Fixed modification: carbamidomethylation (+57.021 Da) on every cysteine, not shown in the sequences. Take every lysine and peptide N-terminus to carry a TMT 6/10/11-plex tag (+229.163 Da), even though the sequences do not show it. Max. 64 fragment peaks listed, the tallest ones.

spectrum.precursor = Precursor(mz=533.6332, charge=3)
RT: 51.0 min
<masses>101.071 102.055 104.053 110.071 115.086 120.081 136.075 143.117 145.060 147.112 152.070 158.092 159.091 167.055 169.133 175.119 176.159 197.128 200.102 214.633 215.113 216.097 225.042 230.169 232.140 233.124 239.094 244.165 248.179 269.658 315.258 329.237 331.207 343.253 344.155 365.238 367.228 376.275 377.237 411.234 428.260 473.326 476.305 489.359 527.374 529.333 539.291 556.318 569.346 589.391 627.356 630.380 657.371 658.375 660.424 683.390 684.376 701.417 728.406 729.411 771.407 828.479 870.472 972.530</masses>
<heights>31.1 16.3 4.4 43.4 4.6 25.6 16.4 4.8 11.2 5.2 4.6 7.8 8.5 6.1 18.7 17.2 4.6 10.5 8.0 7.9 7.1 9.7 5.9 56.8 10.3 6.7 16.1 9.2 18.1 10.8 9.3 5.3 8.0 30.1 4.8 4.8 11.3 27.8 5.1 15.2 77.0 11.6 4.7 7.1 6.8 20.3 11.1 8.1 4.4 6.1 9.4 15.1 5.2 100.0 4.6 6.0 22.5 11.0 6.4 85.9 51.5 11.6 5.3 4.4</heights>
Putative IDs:
1. LWEAVSGAQPVGR (99%)
Formula: C69[13C]4H116N19[15N]O20
Backbone bonds with an ion: 12 of 12
From protein: Zinc finger protein 346 (ZNF346, Q9UL40)
Location: 44-56
Organism: Homo sapiens
Neutral mass: 1597.878 Da
Labelled peaks:
imm(Q)	101.07
imm(E)	102.06
int(SG)	145.06
y(1)-NH3	158.09
imm(W)	159.09
int(PV-CO)	169.13
y(1)	175.12
int(PV)	197.13
int(AQ)	200.10
y(4)++	214.63
y(2)-NH3	215.11
int(SGA)	216.10
intact tag	230.17
y(2)	232.14
a(1)	315.26
y(3)	331.21
b(1)	343.25
int(SGAQ)	344.16
y(4)-NH3	411.23
y(4)	428.26
b(2)	529.33
y(5)-NH3	539.29
y(5)	556.32
y(6)	627.36
a(3)	630.38
b(3)	658.38
y(7)	684.38
a(4)	701.42
b(4)	729.41
y(8)	771.41
b(5)	828.48
y(9)	870.47
b(7)	972.53

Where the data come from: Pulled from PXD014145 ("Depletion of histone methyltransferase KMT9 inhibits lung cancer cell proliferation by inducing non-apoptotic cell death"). The sample originates from Homo sapiens. Conditions of this sample: strain: A549; material: cells; time: 3 days after transfection; medium: DMEM with 10% fetal calf serum; mixed conditions: siControl and siKMT9alpha knock-down, 4 replicates each. Digestion was done with trypsin. Instrument: Q Exactive, HCD.